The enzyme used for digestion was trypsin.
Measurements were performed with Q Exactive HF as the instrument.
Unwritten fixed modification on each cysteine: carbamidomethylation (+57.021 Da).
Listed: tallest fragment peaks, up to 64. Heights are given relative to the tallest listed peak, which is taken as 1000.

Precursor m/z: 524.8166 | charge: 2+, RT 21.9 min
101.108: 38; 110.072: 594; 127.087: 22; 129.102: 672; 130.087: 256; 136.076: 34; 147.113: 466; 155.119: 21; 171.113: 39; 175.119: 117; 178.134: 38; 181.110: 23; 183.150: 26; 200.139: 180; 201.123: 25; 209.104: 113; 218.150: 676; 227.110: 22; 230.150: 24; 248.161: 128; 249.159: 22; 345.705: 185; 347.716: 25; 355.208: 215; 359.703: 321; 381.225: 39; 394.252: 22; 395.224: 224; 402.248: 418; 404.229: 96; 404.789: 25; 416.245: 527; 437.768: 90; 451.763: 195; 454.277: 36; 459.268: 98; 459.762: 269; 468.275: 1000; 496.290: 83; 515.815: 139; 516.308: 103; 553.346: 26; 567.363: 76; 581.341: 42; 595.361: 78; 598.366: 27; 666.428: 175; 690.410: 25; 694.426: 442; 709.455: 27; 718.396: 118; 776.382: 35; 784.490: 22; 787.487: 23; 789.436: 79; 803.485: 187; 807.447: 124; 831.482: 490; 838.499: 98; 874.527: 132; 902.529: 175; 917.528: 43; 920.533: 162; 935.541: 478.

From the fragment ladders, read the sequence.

Since the precursor at m/z 524.8166 has charge 2+, its neutral mass is 1047.619 Da.

y ions, from the C-terminus, starting at water plus a proton (19.018):
y1 147.113: +128.095 = K
y2 218.150: +71.037 = A
y3 355.208: +137.058 = H
y4 454.277: +99.069 = V
y5 553.346: +99.069 = V
y6 709.455: +156.109 = R
y7 838.499: +129.044 = E
y8 935.541: +97.042 = P
Gap from the last y ion to MH+: 113.08 = L/I

Reading from the N-terminal end, the b series starts at a proton (1.007):
b 496.290: +495.283 = an unresolved gap
b 595.361: +99.071 = V
b 694.426: +99.065 = V
b 831.482: +137.056 = H
b 902.529: +71.047 = A
The whole peptide (MH+ - H2O) lies 128.09 above the last b ion, matching K

The matched peptide is IPERVVHAK, calculated mass 1047.619 Da. The ladders do not distinguish L from I.

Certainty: 99%
Marked peaks: 468.275: y8++, 218.150: y2, 129.102: y1-H2O, 110.072: immonium H, 416.245: b7++, 831.482: b7, 935.541: y8, 147.113: y1, 694.426: b6, 459.762: y8-NH3++, 130.087: y1-NH3, 355.208: y3, 451.763: b8++, 803.485: a7, 200.139: y2-H2O, 666.428: a6, 902.529: b8, 515.815: parent-H2O++, 874.527: a8, 718.396: int. PERVVH, 209.104: int. HA, 516.308: parent-NH3++, 838.499: y7, 459.268: y8-H2O++, 496.290: b4, 595.361: b5, 567.363: a5, 917.528: y8-H2O, 581.341: int. PERVV, 101.108: immonium K, 454.277: y4, 709.455: y6, 183.150: a2, 553.346: y5, 347.716: b6++, 201.123: y2-NH3, 181.110: int. HA-CO